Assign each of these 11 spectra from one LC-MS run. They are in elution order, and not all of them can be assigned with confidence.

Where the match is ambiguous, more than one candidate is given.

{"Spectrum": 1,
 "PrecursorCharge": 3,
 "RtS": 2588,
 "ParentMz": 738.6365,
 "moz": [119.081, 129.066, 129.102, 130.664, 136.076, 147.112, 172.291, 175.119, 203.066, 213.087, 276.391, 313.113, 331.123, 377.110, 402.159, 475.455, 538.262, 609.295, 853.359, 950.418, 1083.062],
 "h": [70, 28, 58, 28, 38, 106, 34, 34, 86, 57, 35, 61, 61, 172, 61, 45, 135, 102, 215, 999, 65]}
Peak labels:
int. AG 129.066
y1-H2O 129.102
immonium Y 136.076
y1 147.112
b2 203.066
int. DP 213.087
b4-H2O 313.113
b4 331.123
int. TC(+57.02)D 377.110
b5 402.159
y5 538.262
y6 609.295
y8 853.359
y9 950.418
ID: SDAGASQDGVTC(+57.02)DPDEAGNYGK
Assignment confidence: 90%
Elemental formula: C87H132N26O40S
Precursor mass error: +2.8 ppm
Residues whose order the peaks leave open: S1-D2, A3-G4, S6-D13, D15-E16, G18-G21

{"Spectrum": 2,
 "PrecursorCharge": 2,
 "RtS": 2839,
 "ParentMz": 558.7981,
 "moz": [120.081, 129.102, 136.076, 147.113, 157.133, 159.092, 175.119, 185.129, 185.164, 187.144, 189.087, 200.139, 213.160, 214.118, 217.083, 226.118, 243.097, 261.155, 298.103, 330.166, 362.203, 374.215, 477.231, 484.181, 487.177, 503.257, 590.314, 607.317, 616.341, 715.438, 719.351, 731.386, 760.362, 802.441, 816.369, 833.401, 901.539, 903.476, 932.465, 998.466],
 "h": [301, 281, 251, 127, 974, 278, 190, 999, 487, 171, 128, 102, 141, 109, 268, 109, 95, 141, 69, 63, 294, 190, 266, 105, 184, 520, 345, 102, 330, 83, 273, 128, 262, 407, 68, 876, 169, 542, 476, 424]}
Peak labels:
y1-H2O 129.102
y1 147.113
a2 157.133
b2 185.129
int. LV-CO 185.164
int. DT-CO 189.087
int. LV 213.160
int. VN 214.118
int. DT 217.083
y2 261.155
int. LDT 330.166
y3 362.203
y4 477.231
y5 590.314
y6 719.351
y7-NH3 816.369
y7 833.401
y8 932.465
ID: ALVNELDTNK
Assignment confidence: 99%
Elemental formula: C47H81N13O18
Precursor mass error: -0.5 ppm
Residues whose order the peaks leave open: A1-L2

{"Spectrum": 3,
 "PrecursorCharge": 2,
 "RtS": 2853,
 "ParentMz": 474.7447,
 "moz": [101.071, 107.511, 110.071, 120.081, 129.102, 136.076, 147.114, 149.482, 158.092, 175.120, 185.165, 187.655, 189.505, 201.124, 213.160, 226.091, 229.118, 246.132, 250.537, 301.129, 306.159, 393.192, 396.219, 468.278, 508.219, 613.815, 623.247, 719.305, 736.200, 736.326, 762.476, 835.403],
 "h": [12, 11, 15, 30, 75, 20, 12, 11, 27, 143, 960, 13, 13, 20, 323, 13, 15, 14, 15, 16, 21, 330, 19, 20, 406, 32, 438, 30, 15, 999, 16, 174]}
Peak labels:
y1-NH3 158.092
y1 175.120
a2 185.165
int. ID-CO 201.124
b2 213.160
int. ID 229.118
y2 306.159
y3 393.192
y4 508.219
y5 623.247
y6-NH3 719.305
y6 736.326
y7 835.403
ID: IVIDDSMR
Assignment confidence: 99%
Elemental formula: C39H69N11O14S
Precursor mass error: +0.2 ppm
Residues whose order the peaks leave open: none

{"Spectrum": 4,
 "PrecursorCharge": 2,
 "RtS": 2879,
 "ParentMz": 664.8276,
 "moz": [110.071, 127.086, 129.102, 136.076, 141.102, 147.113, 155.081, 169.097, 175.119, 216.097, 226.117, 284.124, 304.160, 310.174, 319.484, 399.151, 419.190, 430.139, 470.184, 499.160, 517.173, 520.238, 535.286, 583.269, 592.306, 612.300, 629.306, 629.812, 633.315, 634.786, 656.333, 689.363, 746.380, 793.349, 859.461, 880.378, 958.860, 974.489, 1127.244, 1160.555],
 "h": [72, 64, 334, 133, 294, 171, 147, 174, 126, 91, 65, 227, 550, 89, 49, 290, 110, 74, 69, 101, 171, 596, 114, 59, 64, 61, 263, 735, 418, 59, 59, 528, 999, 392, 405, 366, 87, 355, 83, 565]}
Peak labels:
int. PG-CO 127.086
y1-H2O 129.102
immonium Y 136.076
a2 141.102
y1 147.113
int. PG 155.081
b2 169.097
b3 226.117
int. PGE 284.124
y2 310.174
int. PGED 399.151
b5 470.184
y5 535.286
b6 583.269
y6 592.306
y13++ 629.306
y7 689.363
y8 746.380
y9 859.461
y10 974.489
y12 1160.555
ID: APGEDLGPGPGAYK
Assignment confidence: 99%
Elemental formula: C59H89N15O20
Precursor mass error: -0.1 ppm
Residues whose order the peaks leave open: P10-A12

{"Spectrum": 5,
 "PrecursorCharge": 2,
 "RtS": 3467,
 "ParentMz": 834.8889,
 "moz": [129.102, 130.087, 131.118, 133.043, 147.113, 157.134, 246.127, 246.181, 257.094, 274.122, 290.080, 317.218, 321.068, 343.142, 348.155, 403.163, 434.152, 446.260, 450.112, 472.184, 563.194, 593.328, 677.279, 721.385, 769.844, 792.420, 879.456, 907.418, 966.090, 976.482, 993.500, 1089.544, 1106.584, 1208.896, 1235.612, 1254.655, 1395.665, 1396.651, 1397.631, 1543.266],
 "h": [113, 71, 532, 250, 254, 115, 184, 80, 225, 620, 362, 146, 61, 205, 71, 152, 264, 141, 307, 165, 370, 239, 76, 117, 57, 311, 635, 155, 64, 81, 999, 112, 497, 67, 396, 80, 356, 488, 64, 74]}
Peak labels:
y1-H2O 129.102
y1-NH3 130.087
immonium C(cam) 133.043
y1 147.113
a2 246.127
y2 246.181
b2 274.122
int. C(+57.02)E 290.080
y3 317.218
int. C(+57.02)C(+57.02) 321.068
int. FEA 348.155
int. C(+57.02)EL 403.163
b3 434.152
y4 446.260
int. C(+57.02)C(+57.02)E 450.112
b4 563.194
y5 593.328
y6 721.385
y7 792.420
y8 879.456
y9 993.500
y10 1106.584
y12 1395.665
ID: LC(+57.02)C(+57.02)ELNSAQFEAVK
Assignment confidence: 99%
Elemental formula: C70H113N19O24S2
Precursor mass error: -0.9 ppm
Residues whose order the peaks leave open: L1-C2

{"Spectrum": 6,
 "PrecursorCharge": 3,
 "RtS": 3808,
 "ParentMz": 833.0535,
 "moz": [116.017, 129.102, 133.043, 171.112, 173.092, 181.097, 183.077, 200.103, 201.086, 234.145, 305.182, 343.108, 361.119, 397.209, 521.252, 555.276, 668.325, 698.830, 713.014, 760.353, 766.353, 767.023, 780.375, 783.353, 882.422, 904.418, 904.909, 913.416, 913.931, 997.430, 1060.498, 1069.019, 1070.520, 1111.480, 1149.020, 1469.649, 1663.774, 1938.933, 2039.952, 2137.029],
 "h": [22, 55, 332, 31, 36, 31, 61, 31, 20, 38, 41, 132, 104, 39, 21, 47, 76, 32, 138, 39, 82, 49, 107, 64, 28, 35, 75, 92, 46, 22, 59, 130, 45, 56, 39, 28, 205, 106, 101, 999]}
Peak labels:
y1-H2O 129.102
immonium C(cam) 133.043
a2 173.092
b2-H2O 183.077
b2 201.086
y2 234.145
y3 305.182
b3-H2O 343.108
b3 361.119
y5 521.252
int. PTIQD 555.276
y6 668.325
y19+++ 713.014
y20+++ 766.353
y7 783.353
y8 882.422
y16-H2O++ 904.418
y16-NH3++ 904.909
y16++ 913.416
y9 997.430
y19-NH3++ 1060.498
y19++ 1069.019
y10 1111.480
y20++ 1149.020
y13 1469.649
y17 1938.933
y18 2039.952
y19 2137.029
ID: EAC(+57.02)PTIQDLTEKNDVDFSEASK
Assignment confidence: 99%
Elemental formula: C104H165N27O42S
Precursor mass error: +2.4 ppm
Residues whose order the peaks leave open: E1-A2, Q7-L9, T10-K12, S18-E19, S21-K22

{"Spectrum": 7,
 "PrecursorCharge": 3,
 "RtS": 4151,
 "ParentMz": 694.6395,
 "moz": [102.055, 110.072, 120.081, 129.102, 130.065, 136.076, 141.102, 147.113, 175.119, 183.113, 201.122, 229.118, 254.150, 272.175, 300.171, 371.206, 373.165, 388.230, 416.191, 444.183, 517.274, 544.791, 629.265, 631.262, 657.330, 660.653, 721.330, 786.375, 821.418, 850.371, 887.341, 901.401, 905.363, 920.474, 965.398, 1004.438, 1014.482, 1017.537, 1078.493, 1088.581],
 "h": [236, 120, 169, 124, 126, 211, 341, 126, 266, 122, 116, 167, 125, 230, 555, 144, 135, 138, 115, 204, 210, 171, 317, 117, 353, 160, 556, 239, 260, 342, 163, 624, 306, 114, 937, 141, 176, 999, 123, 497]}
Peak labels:
a1 102.055
immonium F 120.081
y1 175.119
int. EV-CO 201.122
int. EV 229.118
y3-NH3 371.206
y3 388.230
y4 517.274
b7-H2O 629.265
y6-CH4SO 657.330
y6 721.330
y7-CH4SO 786.375
y7 850.371
y8-CH4SO 901.401
b9 905.363
y8 965.398
b10 1004.438
y9-CH4SO 1014.482
y9 1078.493
ID: EGAGFNAEEVIDEGM(+15.99)ENVR
Assignment confidence: 90%
Elemental formula: C85H132N24O35S
Precursor mass error: -2.0 ppm
Residues whose order the peaks leave open: E1-E9, G14-M15, N17-V18

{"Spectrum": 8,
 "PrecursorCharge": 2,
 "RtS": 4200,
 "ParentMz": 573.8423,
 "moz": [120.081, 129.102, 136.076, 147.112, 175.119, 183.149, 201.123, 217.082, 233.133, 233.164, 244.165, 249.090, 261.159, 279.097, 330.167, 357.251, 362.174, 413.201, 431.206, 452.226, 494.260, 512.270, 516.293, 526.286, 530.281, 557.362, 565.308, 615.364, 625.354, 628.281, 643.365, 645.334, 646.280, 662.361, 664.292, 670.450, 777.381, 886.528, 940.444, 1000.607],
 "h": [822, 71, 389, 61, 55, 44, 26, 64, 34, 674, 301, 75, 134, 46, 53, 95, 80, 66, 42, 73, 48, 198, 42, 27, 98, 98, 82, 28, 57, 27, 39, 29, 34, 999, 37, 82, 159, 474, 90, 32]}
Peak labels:
immonium F 120.081
y1-H2O 129.102
y1 147.112
int. LS 201.123
int. SE 217.082
a2 233.164
y2 244.165
b2 261.159
int. LSE 330.167
y3 357.251
y5 557.362
y6 670.450
y8 886.528
ID: FLSEITVLPK
Assignment confidence: 99%
Elemental formula: C55H91N11O15
Precursor mass error: +0.4 ppm
Residues whose order the peaks leave open: F1-L2, S3-E4, T6-V7
Looks chimeric with: M(+15.99)TISSQLYDPLNYR, charge 3, m/z 572.95; its peaks: y1 175.119, b2 249.090, b3 362.174, y3 452.226, y4 565.308, y5 662.361, b6 664.292, b7 777.381, b8 940.444

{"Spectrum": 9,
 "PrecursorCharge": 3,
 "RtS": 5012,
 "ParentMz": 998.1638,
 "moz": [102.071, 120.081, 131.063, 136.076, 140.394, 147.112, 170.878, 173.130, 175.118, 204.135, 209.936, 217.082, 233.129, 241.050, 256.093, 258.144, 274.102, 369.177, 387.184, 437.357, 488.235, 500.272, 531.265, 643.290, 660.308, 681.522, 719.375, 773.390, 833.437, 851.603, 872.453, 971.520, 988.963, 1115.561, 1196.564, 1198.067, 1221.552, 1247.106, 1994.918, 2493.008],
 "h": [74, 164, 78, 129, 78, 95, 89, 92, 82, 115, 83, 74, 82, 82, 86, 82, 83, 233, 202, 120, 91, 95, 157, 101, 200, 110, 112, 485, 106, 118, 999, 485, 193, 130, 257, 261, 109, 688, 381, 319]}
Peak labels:
immonium Y 136.076
y1 175.118
int. SE 217.082
int. GSE-H2O 256.093
b3 258.144
int. GSE 274.102
b4-H2O 369.177
b4 387.184
b5 500.272
y4 531.265
y5-NH3 643.290
y5 660.308
y6 773.390
y7 872.453
y8 971.520
y20++ 1196.564
y21++ 1247.106
ID: LGSEITYDEADTEIKNELVVLENNQR
Assignment confidence: 90%
Elemental formula: C127H206N34O49
Precursor mass error: +0.8 ppm
Residues whose order the peaks leave open: L1-S3, Y7-L18, N23-Q25

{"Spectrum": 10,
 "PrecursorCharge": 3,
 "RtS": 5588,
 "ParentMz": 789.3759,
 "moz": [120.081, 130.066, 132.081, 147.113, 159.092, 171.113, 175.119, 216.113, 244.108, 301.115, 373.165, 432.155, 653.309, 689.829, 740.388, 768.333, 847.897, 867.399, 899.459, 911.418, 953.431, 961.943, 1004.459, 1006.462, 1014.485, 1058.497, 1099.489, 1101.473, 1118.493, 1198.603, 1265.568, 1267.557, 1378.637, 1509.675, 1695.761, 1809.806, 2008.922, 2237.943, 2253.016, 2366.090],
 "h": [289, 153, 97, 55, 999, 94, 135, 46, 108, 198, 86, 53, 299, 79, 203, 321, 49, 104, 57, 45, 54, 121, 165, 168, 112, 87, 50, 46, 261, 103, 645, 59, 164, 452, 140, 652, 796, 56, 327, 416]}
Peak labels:
immonium F 120.081
immonium W 159.092
b2 171.113
y1 175.119
int. GW-CO 216.113
int. GW 244.108
int. DNA 301.115
int. DNAM 432.155
y5 653.309
y11++ 689.829
y6 768.333
y14++ 847.897
y7 867.399
y16-NH3++ 953.431
y16++ 961.943
y8 1004.459
y9-NH3 1101.473
y9 1118.493
y10 1265.568
y11 1378.637
y12 1509.675
y15 1809.806
y19 2253.016
precursor 2366.090
ID: IGWSLDNAMIFNHVDAFMER
Assignment confidence: 99%
Elemental formula: C106H156N28O30S2
Precursor mass error: +3.2 ppm
Residues whose order the peaks leave open: W3-S4, N7-A8, A16-E19

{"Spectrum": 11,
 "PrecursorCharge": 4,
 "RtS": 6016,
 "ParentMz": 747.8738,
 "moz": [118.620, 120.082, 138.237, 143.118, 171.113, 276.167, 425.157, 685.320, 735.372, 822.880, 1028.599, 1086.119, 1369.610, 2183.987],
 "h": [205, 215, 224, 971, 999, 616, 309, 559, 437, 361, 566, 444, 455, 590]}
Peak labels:
a2 143.118
b2 171.113
y2 276.167
y11++ 685.320
y11 1369.610
ID: GLANSC(+57.02)LAAAVLHELVPC(+57.02)VDWAHLDTR
Assignment confidence: 60%

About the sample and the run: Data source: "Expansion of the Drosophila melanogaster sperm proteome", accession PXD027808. The sample is from Drosophila melanogaster. Sperm in LDS buffer with reducing agent, 1D SDS-PAGE, in-gel trypsin digestion; nano C18 EASY-spray column, 120 min acetonitrile gradient; Q Exactive, data-dependent Top 20 MS/MS. Sample details: strain: w1118; material: sperm from seminal vesicles; time: 7 days old; medium: cornmeal medium. Digestion protease: trypsin. The mass spectrometer used for acquisition was Q Exactive.